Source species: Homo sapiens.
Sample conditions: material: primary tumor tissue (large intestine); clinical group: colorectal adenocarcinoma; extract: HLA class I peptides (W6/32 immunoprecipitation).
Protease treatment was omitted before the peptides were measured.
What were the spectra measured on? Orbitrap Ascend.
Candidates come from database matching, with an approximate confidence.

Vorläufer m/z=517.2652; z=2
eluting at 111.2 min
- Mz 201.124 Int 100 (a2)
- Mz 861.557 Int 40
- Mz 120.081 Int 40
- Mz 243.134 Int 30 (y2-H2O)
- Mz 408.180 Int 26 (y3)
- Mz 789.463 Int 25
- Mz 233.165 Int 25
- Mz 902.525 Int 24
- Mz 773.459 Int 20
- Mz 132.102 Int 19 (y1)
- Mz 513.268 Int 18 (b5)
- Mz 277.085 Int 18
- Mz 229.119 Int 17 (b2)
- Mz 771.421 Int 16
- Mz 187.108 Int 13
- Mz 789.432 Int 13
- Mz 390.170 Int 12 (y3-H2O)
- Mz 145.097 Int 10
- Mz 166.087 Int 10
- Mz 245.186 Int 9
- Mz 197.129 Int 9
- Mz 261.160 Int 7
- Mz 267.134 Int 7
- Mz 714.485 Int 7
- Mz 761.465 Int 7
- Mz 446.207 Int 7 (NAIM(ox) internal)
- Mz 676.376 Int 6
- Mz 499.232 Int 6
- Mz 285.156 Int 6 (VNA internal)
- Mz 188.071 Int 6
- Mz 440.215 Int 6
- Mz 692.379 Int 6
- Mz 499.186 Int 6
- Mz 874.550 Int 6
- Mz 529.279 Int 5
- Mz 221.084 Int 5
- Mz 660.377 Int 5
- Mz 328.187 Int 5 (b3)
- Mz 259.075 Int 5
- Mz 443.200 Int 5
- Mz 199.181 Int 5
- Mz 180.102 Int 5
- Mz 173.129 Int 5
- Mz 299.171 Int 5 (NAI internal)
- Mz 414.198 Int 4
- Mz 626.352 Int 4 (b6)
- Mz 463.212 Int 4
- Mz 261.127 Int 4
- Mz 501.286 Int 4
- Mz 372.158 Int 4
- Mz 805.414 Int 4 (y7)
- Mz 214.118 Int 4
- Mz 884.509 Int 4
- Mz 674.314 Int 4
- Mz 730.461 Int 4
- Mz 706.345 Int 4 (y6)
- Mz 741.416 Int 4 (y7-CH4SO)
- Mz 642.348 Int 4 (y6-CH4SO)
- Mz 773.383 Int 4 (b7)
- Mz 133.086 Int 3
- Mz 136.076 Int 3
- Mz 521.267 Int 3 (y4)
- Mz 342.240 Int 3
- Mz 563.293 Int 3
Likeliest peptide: DIVNAIM(ox)EL
Match probability: 99%
PTMs: oxidation on M7 | Molecular formula: C44H76N10O16S | Calculated monoisotopic mass: 1032.5161 Da | Precursor error: -0.3 ppm | Explained intensity: 39% | Backbone bonds with an ion: 6 of 8 | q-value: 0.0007 | Order not shown by the fragments: D1-I2, N4-A5